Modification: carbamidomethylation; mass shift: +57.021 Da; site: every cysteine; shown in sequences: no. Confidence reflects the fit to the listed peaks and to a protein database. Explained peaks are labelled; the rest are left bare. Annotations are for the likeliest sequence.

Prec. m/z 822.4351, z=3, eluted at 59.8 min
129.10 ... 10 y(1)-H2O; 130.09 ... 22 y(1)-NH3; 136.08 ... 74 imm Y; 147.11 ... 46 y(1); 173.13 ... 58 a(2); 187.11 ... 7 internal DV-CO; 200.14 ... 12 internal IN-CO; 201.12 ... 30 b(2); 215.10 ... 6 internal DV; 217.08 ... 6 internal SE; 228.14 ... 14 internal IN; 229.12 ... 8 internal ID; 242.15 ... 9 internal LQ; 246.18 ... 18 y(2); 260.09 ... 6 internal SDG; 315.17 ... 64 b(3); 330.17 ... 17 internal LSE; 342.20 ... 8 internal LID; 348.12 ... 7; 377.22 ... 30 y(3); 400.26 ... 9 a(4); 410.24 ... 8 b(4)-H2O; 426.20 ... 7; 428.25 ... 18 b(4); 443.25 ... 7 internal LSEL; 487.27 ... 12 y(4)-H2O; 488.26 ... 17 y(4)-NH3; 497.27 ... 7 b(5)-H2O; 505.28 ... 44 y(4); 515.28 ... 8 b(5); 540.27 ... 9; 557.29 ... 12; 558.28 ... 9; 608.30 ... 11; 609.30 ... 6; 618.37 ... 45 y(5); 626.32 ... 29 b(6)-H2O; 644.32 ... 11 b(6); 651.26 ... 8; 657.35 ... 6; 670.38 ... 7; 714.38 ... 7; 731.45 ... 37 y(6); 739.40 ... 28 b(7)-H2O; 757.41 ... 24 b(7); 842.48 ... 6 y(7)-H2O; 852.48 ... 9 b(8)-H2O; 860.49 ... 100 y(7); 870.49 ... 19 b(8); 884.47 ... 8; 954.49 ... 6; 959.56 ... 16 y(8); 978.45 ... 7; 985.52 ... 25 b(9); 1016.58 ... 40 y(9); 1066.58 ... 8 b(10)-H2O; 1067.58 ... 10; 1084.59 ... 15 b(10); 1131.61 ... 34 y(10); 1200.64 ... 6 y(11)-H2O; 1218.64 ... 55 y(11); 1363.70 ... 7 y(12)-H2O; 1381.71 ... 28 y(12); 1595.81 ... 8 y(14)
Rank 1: SINLSELIDVYSDGVELLQMVK
Est. probability: 99%
PTMs: none; Molecular formula: C109H181N25O37S; Intensity explained: 90%; Cleavages seen: 20 of 21; Species: Homo sapiens; Residues whose order the peaks leave open: S1-I2

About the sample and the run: Organism of origin: Homo sapiens. Digestion of the proteins employed trypsin. The data were collected using HCD fragmentation.